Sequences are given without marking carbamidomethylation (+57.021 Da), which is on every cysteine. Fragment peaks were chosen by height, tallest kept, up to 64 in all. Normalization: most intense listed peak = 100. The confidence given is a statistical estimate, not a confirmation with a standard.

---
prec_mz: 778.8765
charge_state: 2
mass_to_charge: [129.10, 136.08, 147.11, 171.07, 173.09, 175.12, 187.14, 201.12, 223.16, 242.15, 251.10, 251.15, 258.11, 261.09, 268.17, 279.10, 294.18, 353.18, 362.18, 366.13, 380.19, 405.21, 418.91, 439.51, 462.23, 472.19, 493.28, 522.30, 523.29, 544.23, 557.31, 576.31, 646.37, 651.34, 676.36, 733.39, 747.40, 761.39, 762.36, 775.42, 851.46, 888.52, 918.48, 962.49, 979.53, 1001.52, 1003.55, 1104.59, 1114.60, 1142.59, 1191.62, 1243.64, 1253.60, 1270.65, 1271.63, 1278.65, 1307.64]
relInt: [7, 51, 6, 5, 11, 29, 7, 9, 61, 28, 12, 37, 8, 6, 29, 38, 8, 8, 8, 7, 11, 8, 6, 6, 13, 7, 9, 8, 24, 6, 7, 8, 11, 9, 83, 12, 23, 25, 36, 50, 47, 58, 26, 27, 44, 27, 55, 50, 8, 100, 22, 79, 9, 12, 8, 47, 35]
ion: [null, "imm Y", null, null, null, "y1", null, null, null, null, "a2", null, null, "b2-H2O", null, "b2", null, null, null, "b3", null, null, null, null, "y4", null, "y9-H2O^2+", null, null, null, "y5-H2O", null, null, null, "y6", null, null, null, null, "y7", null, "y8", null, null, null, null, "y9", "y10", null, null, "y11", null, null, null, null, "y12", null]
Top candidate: YDSSTDLVTITADR
Posterior probability: 99%
Error: +1.2 ppm
Protein's organism: Trichoplusia ni
Neutral mass: 1555.738 Da

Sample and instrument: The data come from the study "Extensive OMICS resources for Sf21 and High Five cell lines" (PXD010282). Species listed for the study: Spodoptera frugiperda and Trichoplusia ni. The sample: strain: High Five; material: cells; extract: tryptic peptides, high pH reversed-phase prefractionated; method: MaxQuant Andromeda peak list, HCD FTMS. The sample was digested using trypsin. Fragment m/z values are singly charged equivalents where a charge could be assigned, and as recorded otherwise.